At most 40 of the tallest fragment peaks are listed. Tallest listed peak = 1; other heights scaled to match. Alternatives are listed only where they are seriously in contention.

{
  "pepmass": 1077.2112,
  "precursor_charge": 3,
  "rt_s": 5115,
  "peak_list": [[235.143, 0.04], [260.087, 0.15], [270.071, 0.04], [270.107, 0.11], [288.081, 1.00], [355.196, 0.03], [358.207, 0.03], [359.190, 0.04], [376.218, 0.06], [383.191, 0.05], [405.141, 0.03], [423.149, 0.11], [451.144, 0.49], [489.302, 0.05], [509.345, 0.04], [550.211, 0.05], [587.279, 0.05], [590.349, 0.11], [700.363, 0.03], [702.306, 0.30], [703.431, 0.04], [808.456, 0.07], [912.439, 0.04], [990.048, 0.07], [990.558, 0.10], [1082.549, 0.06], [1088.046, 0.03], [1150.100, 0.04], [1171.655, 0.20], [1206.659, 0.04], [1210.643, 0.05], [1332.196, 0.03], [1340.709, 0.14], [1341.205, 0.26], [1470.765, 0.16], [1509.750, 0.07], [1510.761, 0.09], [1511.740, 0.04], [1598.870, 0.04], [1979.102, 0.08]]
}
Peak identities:
376.218 y(3)
489.302 y(4)
590.349 y(5)
703.431 y(6)
1171.655 y(10)
1470.765 y(13)
1598.870 y(14)
1979.102 y(18)
990.048 y(18)²⁺
1340.709 y(25)²⁺
288.081 b(2)
451.144 b(3)
550.211 b(4)
358.207 y(3)-H2O
359.190 y(3)-NH3
1332.196 y(25)-NH3²⁺
270.071 b(2)-H2O
260.087 a(2)
423.149 a(3)
270.107 int PGD
383.191 int PGDL
509.345 int PLGLK
587.279 int PGDLGF
990.558 y(18)²⁺ 13C
1341.205 y(25)²⁺ 13C
Candidates, best first: {"[Carbamidomethyl]-DDYVPGDLGFDPLGLKPSDPEELITLQTK": "30%", "DD[Carbamidomethyl]YVPGDLGFDPLGLKPSDPEELITLQTK": "5%", "D[Carbamidomethyl]DYVPGDLGFDPLGLKPSDPEELITLQTK": "5%", "other": "60%"}
Same sequence; the site is what is uncertain.
Observed mass: 3228.612 Da

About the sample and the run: The sample material stems from Phaeodactylum tricornutum. Sample conditions: material: cells. Proteolysis: trypsin. MS used: Q Exactive Plus.